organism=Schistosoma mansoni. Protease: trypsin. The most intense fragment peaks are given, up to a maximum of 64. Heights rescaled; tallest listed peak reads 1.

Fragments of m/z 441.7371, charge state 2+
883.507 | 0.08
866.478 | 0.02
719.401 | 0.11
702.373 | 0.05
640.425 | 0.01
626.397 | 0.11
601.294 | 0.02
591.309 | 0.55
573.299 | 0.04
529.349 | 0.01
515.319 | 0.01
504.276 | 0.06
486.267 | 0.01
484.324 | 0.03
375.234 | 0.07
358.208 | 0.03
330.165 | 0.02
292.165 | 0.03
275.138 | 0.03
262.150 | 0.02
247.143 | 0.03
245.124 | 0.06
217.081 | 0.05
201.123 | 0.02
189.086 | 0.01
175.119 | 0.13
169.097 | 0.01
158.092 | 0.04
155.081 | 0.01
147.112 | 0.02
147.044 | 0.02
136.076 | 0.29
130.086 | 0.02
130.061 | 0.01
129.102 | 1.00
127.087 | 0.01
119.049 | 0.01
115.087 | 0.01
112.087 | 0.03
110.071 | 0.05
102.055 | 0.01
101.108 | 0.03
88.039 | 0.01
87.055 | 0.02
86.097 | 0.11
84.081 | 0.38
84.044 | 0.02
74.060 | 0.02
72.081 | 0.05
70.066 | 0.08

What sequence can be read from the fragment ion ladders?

Precursor record: m/z 441.7371 | charge 2+ | neutral mass 881.460 Da.

Starting from water plus a proton (19.018), the y series reads from the C-terminus:
y1 175.119: +156.101 = R
y2 262.150: +87.031 = S
y3 375.234: +113.084 = L/I
y4 504.276: +129.042 = E
y5 591.309: +87.033 = S
y6 719.401: +128.092 = K
From the last y ion up to MH+: 163.07 = Y

The peptide that matches is YKSELSR, with a calculated mass of 881.461 Da. The steps do not tell L from I, so the letters chosen there are not shown by the ladders.

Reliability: confident, 99%
Annotation: {"84.044": "immonium E-H2O", "84.081": "immonium K-NH3", "86.097": "immonium L/I", "101.108": "immonium K", "102.055": "immonium E", "112.087": "immonium R-NH3", "136.076": "immonium Y", "158.092": "y1-NH3", "175.119": "y1", "189.086": "internal-SE-CO", "201.123": "internal-LS", "217.081": "internal-SE", "245.124": "y2-NH3", "262.150": "y2", "275.138": "b2-NH3", "292.165": "b2", "330.165": "internal-SEL", "358.208": "y3-NH3", "375.234": "y3", "486.267": "y4-H2O", "504.276": "y4", "573.299": "y5-H2O", "591.309": "y5", "702.373": "y6-NH3", "719.401": "y6"}